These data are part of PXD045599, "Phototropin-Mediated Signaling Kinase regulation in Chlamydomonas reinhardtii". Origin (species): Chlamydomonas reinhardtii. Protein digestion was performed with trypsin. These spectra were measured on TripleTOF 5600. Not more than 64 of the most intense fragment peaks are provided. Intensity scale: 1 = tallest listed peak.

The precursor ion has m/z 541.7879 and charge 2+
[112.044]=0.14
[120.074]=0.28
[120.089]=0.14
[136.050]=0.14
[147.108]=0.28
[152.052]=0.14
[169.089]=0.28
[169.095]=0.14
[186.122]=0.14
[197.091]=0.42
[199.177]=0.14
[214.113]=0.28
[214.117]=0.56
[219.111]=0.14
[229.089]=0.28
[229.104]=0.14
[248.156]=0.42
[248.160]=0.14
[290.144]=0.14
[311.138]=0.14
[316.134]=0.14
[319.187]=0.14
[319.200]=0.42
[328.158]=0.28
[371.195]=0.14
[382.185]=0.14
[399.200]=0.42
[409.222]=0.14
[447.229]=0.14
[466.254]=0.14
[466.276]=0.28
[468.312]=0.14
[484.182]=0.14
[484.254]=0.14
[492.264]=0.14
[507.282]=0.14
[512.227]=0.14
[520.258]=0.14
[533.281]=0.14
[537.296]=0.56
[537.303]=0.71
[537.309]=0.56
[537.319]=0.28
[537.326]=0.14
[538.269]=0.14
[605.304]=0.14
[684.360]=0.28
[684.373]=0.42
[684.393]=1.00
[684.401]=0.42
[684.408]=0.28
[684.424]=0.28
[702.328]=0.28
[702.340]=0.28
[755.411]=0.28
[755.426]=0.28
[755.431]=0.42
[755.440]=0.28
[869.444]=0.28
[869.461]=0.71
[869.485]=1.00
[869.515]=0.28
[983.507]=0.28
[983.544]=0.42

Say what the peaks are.
186.12 is a2; 197.09 is b2-17; 214.12 is b2; 248.16 is y2; 311.14 is b3-17; 319.20 is y3; 328.16 is b3; 399.20 is b4; 533.28 is prec-17^2; 537.30 is y5; 684.37 is y6; 755.41 is y7; 869.44 is y8; 983.51 is y9

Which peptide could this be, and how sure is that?
VNNAFAFATK, 99%